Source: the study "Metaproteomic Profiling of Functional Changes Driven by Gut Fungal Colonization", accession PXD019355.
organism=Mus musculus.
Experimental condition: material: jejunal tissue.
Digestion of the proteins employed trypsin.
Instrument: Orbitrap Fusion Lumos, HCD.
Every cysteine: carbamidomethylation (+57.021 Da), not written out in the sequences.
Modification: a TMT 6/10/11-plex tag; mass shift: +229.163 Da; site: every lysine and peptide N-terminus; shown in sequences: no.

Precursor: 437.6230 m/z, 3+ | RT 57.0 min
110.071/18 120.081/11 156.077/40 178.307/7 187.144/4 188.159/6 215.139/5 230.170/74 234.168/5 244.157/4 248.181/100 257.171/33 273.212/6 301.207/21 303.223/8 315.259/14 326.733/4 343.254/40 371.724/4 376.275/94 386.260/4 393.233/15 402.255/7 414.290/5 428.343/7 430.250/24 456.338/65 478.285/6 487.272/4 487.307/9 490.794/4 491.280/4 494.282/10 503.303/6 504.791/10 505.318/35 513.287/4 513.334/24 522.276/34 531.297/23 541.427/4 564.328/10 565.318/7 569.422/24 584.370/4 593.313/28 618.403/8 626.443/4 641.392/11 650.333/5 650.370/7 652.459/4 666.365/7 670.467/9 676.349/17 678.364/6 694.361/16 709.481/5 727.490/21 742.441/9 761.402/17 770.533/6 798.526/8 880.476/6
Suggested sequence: ILITGAHK
Certainty: 99%
Modifications: only the fixed ones; Chemical formula: C55[13C]8H109N13[15N]2O14; Precursor mass error: -1.2 ppm; Matched intensity: 46%; Bonds covered: 7 of 7; Residues the ladder does not order: none
Explained peaks: 376.275 is y1+ +K, 513.334 is y2+ +H, 257.171 is y2++, 584.370 is y3+ +A, 641.392 is y4+ +G, 742.441 is y5+ +T, 371.724 is y5++, 343.254 is b1+ +I, 456.338 is b2+ +L, 569.422 is b3+ +I, 670.467 is b4+ +T, 727.490 is b5+ +G, 798.526 is b6+ +A, 652.459 is b4-H2O+, 709.481 is b5-H2O+, 315.259 is a1+, 428.343 is a2+, 541.427 is a3+, 770.533 is a6+, 110.071 is imm. H, 230.170 is whole tag